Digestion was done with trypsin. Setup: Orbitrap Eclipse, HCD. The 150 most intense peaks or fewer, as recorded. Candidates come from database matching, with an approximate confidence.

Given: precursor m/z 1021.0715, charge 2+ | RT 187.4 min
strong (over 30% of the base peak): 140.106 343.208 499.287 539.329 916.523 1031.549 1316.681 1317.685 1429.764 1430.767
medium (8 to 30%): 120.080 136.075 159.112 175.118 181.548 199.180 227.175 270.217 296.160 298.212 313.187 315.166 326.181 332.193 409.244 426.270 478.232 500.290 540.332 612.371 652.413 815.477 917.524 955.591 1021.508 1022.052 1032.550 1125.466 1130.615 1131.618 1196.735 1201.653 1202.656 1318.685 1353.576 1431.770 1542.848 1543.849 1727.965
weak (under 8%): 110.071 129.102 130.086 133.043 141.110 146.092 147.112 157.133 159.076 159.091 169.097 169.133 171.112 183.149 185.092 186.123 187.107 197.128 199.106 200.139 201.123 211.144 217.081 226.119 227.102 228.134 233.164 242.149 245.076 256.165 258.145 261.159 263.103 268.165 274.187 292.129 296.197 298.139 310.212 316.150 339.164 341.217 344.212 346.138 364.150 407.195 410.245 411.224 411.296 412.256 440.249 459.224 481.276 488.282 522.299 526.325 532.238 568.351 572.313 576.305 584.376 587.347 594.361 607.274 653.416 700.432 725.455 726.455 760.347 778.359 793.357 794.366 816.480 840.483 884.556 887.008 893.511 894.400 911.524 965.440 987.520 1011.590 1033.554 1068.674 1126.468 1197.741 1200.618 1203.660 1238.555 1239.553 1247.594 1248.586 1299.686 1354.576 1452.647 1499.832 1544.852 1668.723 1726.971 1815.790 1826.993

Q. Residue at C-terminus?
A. Residue: arginine (R).

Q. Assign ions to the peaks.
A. 175.118: y(1) | 343.208: y(3) | 539.329: y(5) | 652.413: y(6) | 815.477: y(7) | 916.523: y(8) | 1031.549: y(9) | 1130.615: y(10) | 1201.653: y(11) | 1316.681: y(12) | 1429.764: y(13) | 1542.848: y(14) | 1726.971: y(15) | 187.107: b(2) | 315.166: b(3) | 499.287: b(4) | 612.371: b(5) | 725.455: b(6) | 840.483: b(7) | 911.524: b(8) | 326.181: y(3)-NH3 | 522.299: y(5)-NH3 | 169.097: b(2)-H2O | 298.139: b(3)-NH3 | 481.276: b(4)-H2O | 594.361: b(5)-H2O | 893.511: b(8)-H2O | 159.112: a(2) | 584.376: a(5) | 169.133: internal PV-CO | 171.112: internal AV | 183.149: internal IP-CO | 197.128: internal PV | 199.180: internal LL-CO | 200.139: internal VQ-CO | 211.144: internal IP | 217.081: internal DT | 227.175: internal LL | 228.134: internal VQ | 268.165: internal VPA | 270.217: internal K(prop)L-CO | 298.212: internal K(prop)L | 310.212: internal IPV | 313.187: internal QK(prop) | 316.150: internal VDT | 411.296: internal K(prop)LL | 412.256: internal VQK(prop) | 426.270: internal QK(prop)L | 526.325: internal K(prop)LLD | 136.075: imm Y | 344.212: y(3) M+1 | 500.290: b(4) M+1 | 540.332: y(5) M+1 | 653.416: y(6) M+1 | 726.455: b(6) M+1 | 816.480: y(7) M+1 | 917.524: y(8) M+1 | 1032.550: y(9) M+1 | 1033.554: y(9) M+2 | 1131.618: y(10) M+1 | 1202.656: y(11) M+1 | 1203.660: y(11) M+2 | 1317.685: y(12) M+1 | 1318.685: y(12) M+2 | 1430.767: y(13) M+1 | 1431.770: y(13) M+2 | 1543.849: y(14) M+1 | 1544.852: y(14) M+2 | 1727.965: y(15) M+1

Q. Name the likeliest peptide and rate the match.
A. SVQK(prop)LLDAVDTYIPVPAR (0.90)

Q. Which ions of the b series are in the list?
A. b2, b3, b4, b5, b6, b7 and b8.